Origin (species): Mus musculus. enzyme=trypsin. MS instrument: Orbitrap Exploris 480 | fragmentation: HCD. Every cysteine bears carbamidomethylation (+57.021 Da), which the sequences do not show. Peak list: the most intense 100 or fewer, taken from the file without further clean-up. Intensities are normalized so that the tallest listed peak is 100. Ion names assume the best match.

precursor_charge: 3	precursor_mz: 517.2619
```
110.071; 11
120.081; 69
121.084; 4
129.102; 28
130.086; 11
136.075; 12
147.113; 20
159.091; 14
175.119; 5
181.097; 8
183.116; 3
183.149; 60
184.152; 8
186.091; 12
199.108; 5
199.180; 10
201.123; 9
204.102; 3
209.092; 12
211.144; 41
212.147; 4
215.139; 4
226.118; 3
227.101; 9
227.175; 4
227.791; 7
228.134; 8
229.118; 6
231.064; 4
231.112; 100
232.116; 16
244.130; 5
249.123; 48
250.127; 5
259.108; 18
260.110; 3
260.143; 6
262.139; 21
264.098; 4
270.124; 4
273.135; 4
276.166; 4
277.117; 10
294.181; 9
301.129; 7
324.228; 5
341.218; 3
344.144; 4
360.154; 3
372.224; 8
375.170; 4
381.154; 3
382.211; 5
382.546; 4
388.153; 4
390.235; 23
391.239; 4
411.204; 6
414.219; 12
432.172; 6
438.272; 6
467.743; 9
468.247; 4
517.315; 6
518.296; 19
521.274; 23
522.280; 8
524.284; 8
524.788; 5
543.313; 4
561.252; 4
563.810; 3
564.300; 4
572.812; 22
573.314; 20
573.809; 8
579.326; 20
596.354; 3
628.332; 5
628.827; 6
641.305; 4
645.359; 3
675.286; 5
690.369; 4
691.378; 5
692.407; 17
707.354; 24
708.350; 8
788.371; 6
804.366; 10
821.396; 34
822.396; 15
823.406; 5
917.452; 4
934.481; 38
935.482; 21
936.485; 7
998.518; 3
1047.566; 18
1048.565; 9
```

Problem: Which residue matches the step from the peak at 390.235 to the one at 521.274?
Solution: Delta = 131.039; match: methionine (M) (residue mass 131.040).

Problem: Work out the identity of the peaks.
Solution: 147.113: y(1), 262.139: y(2), 390.235: y(3), 521.274: y(4), 707.354: y(5), 821.396: y(6), 411.204: y(6)^2, 934.481: y(7), 467.743: y(7)^2, 1047.566: y(8), 524.284: y(8)^2, 572.812: y(9)^2, 382.211: y(9)^3, 277.117: b(2), 129.102: y(1)-18, 130.086: y(1)-17, 244.130: y(2)-18, 372.224: y(3)-18, 804.366: y(6)-17, 917.452: y(7)-17, 563.810: y(9)-18^2, 564.300: y(9)-17^2, 628.332: y(10)-18^2, 259.108: b(2)-18, 388.153: b(3)-18, 249.123: a(2), 183.149: internal PL-28, 199.108: internal EP-28, 199.180: internal LL-28, 209.092: internal EP-18, 211.144: internal PL, 227.101: internal EP, 227.175: internal LL, 228.134: internal LN, 260.143: internal MK, 273.135: internal NW-28, 301.129: internal NW, 324.228: internal PLL, 341.218: internal LLN, 375.170: internal MKD, 432.172: internal NWM, 438.272: internal PLLN, 561.252: internal WMKD, 120.081: immonium F, 159.091: immonium W, 121.084: immonium F isotope, 184.152: internal PL-28 isotope, 212.147: internal PL isotope, 250.127: a(2) isotope, 260.110: b(2)-18 isotope, 382.546: y(9)^3 isotope, 391.239: y(3) isotope, 468.247: y(7)^2 isotope, 522.280: y(4) isotope, 524.788: y(8)^2 isotope, 573.314: y(9)^2 isotope, 822.396: y(6) isotope, 823.406: y(6) 2nd isotope, 935.482: y(7) isotope, 936.485: y(7) 2nd isotope, 1048.565: y(8) isotope

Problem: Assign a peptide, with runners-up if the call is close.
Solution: EFEPLLNWMKDK, probability 0.99